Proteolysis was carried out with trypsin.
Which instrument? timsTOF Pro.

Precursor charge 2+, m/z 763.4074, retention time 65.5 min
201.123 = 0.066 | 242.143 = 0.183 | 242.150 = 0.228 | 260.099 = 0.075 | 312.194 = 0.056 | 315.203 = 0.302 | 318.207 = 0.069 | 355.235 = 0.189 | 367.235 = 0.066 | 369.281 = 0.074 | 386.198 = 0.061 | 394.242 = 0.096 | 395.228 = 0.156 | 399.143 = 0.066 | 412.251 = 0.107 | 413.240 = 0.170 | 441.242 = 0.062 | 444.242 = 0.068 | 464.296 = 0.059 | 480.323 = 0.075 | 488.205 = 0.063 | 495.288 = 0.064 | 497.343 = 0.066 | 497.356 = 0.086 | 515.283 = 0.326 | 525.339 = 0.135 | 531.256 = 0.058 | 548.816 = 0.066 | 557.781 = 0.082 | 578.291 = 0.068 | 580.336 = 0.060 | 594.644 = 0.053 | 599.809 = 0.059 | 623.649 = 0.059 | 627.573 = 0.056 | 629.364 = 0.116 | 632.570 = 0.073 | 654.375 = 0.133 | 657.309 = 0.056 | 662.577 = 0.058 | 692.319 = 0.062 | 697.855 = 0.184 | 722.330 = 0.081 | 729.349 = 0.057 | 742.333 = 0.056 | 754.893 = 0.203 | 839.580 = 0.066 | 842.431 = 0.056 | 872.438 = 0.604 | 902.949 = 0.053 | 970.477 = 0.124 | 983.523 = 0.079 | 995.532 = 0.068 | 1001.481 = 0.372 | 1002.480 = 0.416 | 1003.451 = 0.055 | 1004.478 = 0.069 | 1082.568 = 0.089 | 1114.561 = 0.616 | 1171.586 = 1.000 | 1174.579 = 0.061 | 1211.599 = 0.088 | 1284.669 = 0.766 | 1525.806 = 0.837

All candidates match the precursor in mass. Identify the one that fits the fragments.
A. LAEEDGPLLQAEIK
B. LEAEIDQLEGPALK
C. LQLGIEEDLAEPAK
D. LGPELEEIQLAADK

Answer: C
How many b and y ions match? 0 for A, 0 for B, 16 for C and 1 for D.

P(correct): 99%
Fragment ions: 315.203: y3 | 444.242: y4 | 515.283: y5 | 872.438: y8 | 1001.481: y9 | 1114.561: y10 | 557.781: y10++ | 1171.586: y11 | 1284.669: y12 | 242.150: b2 | 355.235: b3 | 412.251: b4 | 525.339: b5 | 654.375: b6 | 1082.568: b10 | 1211.599: b11 | 201.123: y2-NH3 | 697.855: y13-H2O++ | 394.242: b4-H2O | 395.228: b4-NH3 | 497.343: a5 | 754.893: precursor-NH3++ | 1525.806: precursor | 413.240: internal-LGIE | 1002.480: y9 13C